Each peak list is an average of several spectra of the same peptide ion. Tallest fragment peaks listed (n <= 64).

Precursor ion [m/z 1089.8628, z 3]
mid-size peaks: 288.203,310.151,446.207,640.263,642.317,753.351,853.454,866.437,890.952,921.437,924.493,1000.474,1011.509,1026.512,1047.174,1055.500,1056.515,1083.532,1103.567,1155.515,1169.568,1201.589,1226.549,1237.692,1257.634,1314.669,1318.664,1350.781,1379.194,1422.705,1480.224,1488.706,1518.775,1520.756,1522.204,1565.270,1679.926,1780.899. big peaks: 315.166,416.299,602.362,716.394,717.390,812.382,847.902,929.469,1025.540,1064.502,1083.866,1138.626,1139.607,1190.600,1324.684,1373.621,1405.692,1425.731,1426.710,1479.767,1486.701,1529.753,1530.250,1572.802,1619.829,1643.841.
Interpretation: HATNSELLC[+57.0215]EAFLHAFTGQ[+0.9840]PLPDDADLRK, confident
Modifications: carbamidomethylation on C9 and deamidation on Q19; Elemental formula: C143H219N39O47S; Explained intensity: 50%; Cleavages seen: 20 of 28; Protein: Met repressor (metJ, P0A8U6); Protein positions: 51-79; Residues the ladder does not order: H1-A2, C9-E10, T17-G18, P20-L21, P22-D23, A25-D26, L27-K29
Peaks accounted for: 416.30 -> y3 | 602.36 -> y5 | 717.39 -> y6 | 929.47 -> y8 | 1139.61 -> y10 | 1426.71 -> y13 | 1201.59 -> y21++ | 1314.67 -> y23++ | 1379.19 -> y24++ | 1422.71 -> y25++ | 1530.25 -> y27++ | 310.15 -> b3 | 640.26 -> b6 | 753.35 -> b7 | 866.44 -> b8 | 1155.52 -> b10 | 1226.55 -> b11 | 1373.62 -> b12 | 1486.70 -> b13 | 812.38 -> b14++ | 847.90 -> b15++ | 921.44 -> b16++ | 1000.47 -> b18++ | 1025.54 -> y9-NH3 | 1083.87 -> p-H2O+++

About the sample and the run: The biological material was derived from Escherichia coli. Acquired with HCD fragmentation.